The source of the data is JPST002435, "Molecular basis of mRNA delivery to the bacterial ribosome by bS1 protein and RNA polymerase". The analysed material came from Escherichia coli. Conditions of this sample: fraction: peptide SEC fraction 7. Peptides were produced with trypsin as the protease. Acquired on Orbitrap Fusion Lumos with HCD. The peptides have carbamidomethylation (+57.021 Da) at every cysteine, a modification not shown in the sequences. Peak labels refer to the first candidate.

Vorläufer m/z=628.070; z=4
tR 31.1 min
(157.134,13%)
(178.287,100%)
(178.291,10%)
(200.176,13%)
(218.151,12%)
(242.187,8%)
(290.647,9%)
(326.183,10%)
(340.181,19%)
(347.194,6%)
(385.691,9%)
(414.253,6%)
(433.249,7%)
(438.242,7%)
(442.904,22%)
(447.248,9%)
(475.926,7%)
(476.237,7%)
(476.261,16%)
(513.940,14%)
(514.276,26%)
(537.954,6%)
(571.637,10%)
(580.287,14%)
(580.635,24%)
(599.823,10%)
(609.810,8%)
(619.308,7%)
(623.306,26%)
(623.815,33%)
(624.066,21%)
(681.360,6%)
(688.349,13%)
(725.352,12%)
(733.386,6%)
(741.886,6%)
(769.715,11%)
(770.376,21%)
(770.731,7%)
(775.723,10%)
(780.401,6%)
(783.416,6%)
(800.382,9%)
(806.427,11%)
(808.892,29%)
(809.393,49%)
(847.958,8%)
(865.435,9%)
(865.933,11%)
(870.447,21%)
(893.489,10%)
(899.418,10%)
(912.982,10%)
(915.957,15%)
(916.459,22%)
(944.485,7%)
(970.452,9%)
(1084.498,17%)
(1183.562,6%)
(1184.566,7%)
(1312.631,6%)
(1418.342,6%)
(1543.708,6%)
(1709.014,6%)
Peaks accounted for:
y3: 347.194
y4: 476.237
y5: 623.306
y6: 770.376
y6++: 385.691
y7: 899.418
y8: 970.452
y9: 1084.498
y10: 1183.562
y14++: 808.892
y15++: 865.435
y16++: 915.957
b5: 580.287
b5++: 290.647
b6++: 340.181
b7: 780.401
b8: 893.489
b8++: 447.248
b11++: 599.823
b12+++: 442.904
b13+++: 475.926
b14+++: 513.940
b16++: 870.447
b16+++: 580.635
y14-NH3++: 800.382
b8-H2O++: 438.242
prec-NH3++++: 623.815
b14+++ isotope: 514.276
prec-NH3++++ isotope: 624.066
y14++ isotope: 809.393
y15++ isotope: 865.933
y16++ isotope: 916.459
y10 isotope: 1184.566
Match: GKEQHVTIPAHQVNAEFFEE(me)GK (40%) / GKEQHVTIPAHQVNAEFFEEGK(me) (20%)
The doubt is over which residue is modified.
Measured neutral mass: 2508.251 Da